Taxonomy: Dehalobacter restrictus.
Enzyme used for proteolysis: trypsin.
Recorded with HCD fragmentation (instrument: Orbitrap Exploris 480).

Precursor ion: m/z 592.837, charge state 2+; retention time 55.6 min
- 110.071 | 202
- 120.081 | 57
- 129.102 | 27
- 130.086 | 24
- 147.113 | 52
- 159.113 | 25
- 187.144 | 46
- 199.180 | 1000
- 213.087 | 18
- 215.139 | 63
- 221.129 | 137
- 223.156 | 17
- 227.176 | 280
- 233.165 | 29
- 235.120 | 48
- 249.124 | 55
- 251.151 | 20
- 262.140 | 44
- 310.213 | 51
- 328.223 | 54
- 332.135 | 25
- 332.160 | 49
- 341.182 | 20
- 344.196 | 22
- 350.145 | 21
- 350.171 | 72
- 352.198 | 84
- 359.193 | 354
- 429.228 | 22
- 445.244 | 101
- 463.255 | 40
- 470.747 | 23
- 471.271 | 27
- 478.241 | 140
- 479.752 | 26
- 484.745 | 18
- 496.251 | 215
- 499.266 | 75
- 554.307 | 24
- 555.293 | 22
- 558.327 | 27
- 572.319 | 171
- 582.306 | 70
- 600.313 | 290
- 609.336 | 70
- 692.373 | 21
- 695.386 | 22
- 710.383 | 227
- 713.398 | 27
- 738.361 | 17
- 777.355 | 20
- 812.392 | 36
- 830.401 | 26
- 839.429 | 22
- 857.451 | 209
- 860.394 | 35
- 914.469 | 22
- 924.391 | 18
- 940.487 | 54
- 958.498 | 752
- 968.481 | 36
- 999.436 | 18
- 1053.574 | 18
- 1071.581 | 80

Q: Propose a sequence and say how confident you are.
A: IITFTIHPDK - high

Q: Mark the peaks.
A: y(1) 147.113 | y(2) 262.140 | y(3) 359.193 | y(4) 496.251 | y(5) 609.336 | y(6) 710.383 | y(7) 857.451 | y(7)++ 429.228 | y(8) 958.498 | y(8)++ 479.752 | y(9) 1071.581 | b(2) 227.176 | b(3) 328.223 | y(1)-H2O 129.102 | y(1)-NH3 130.086 | y(3)-H2O 341.182 | y(4)-H2O 478.241 | y(6)-H2O 692.373 | y(8)-H2O 940.487 | y(8)-H2O++ 470.747 | y(9)-H2O 1053.574 | b(3)-H2O 310.213 | b(5)-H2O 558.327 | a(2) 199.180 | IT-CO internal 187.144 | PD internal 213.087 | IT internal 215.139 | TF-CO internal 221.129 | IH-CO internal 223.156 | HP internal 235.120 | TF internal 249.124 | IH internal 251.151 | TFT-H2O internal 332.160 | HPD internal 350.145 | TFT internal 350.171 | TIH internal 352.198 | ITFT internal 463.255 | FTIH internal 499.266 | imm H 110.071 | imm F 120.081

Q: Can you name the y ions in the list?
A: y1, y2, y3, y4, y5, y6, y7, y8 and y9.

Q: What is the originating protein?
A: Polyribonucleotide nucleotidyltransferase (pnp, A0A857DHG3), residues 560 to 569.

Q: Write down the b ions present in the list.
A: b2 and b3.

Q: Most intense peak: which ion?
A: For m/z 199.180, the assignment is a(2): the first 2 residues (II), charge 1+, minus CO.